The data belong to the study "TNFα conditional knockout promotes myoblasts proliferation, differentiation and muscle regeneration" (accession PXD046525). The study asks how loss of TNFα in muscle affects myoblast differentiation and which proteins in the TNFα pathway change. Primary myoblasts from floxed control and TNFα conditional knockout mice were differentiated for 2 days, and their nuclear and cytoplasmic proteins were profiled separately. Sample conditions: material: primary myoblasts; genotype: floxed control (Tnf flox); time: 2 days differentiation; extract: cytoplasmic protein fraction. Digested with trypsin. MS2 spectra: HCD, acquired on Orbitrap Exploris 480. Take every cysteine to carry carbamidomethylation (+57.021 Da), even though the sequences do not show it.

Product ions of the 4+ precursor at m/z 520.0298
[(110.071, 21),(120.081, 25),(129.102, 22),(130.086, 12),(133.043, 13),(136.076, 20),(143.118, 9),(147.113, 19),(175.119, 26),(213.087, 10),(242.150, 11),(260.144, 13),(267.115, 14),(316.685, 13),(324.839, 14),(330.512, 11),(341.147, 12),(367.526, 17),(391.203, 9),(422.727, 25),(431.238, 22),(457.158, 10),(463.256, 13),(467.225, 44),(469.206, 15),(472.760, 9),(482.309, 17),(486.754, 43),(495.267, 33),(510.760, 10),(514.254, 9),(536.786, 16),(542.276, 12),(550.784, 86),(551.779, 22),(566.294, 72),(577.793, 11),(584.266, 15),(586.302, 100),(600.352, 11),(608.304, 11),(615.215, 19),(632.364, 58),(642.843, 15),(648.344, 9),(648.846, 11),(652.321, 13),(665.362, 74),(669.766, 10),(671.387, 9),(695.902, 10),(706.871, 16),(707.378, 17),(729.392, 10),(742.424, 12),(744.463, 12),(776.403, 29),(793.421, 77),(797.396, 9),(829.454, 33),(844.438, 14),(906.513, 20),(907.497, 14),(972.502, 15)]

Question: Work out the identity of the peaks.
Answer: y1 +R = 175.12, y3 +YE = 467.23, y4 +V = 566.29, y5 +V = 665.36, y6 +Q = 793.42, y7 +L = 906.51, b5 2+ = 260.14, b6 +L = 632.36, b6 2+ = 316.69, b8 +PD = 844.44, b8 2+ = 422.73, b9 +Q = 972.50, b9 2+ = 486.75, b9 3+ = 324.84, b10 2+ +Q = 550.78, b10 3+ = 367.53, b11 2+ +A = 586.30, b11 3+ = 391.20, b12 2+ +L = 642.84, b13 2+ +Q = 706.87, b10-NH3 2+ = 542.28, b11-NH3 2+ = 577.79, internal PD = 213.09, internal LQ = 242.15, internal PDQ = 341.15, internal PDQQ = 469.21, imm. H = 110.07, imm. Y = 136.08, b13 2+ isotope = 707.38

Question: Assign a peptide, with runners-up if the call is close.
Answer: RPGHALPDQQALQVVYER, probability 99%
Apparently also in the isolation window: CTTDHISAAGPWLK, 3+, precursor 519.59. Ions: y1 = 147.11, y5 = 600.35, b5 = 615.22, y6 = 671.39, y7 = 742.42, y8 = 829.45